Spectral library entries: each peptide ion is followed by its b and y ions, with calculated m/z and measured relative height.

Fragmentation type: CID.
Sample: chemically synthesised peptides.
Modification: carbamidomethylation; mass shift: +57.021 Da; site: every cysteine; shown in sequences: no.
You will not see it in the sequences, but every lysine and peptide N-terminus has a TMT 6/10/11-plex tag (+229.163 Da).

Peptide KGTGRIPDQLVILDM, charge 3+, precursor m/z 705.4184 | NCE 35
- 265.085, 8 <y2>
- 479.814, 3 <b5²⁺>
- 491.253, 3 <y4>
- 536.356, 3 <b6²⁺>
- 642.395, 46 <b8²⁺>
- 685.379, 5 <y12²⁺>
- 762.967, 27 <b10²⁺>
- 764.414, 8 <y14²⁺>
- 812.501, 97 <b11²⁺>
- 869.043, 100 <b12²⁺>
- 925.585, 49 <b13²⁺>
- 983.099, 35 <b14²⁺>

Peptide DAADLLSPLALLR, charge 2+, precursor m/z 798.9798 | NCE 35
- 288.203, 1 <y2>
- 345.197, 19 <b1>
- 401.287, 2 <y3>
- 416.234, 12 <b2>
- 472.324, 3 <y4>
- 487.271, 12 <b3>
- 498.334, 4 <y9²⁺>
- 585.408, 2 <y5>
- 602.298, 100 <b4>
- 682.461, 20 <y6>
- 715.382, 30 <b5>
- 769.493, 31 <y7>
- 828.466, 29 <b6>
- 882.577, 23 <y8>
- 915.498, 31 <b7>
- 995.661, 95 <y9>
- 1110.688, 18 <y10>
- 1125.635, 5 <b9>
- 1181.725, 15 <y11>
- 1196.672, 8 <b10>
- 1252.762, 24 <y12>
- 1309.756, 7 <b11>
- 1422.841, 8 <b12>

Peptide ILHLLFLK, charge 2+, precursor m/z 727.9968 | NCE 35
- 343.254, 54 <b1>
- 353.744, 1 <b4²⁺>
- 375.260, 2 <y4²⁺>
- 376.276, 48 <y1>
- 410.286, 2 <b5²⁺>
- 456.338, 65 <b2>
- 483.821, 3 <b6²⁺>
- 489.360, 48 <y2>
- 500.331, 3 <y6²⁺>
- 556.873, 4 <y7²⁺>
- 593.397, 76 <b3>
- 636.428, 88 <y3>
- 706.481, 77 <b4>
- 749.512, 100 <y4>
- 819.565, 56 <b5>
- 862.596, 74 <y5>
- 966.634, 37 <b6>
- 999.655, 85 <y6>
- 1079.718, 24 <b7>
- 1112.739, 60 <y7>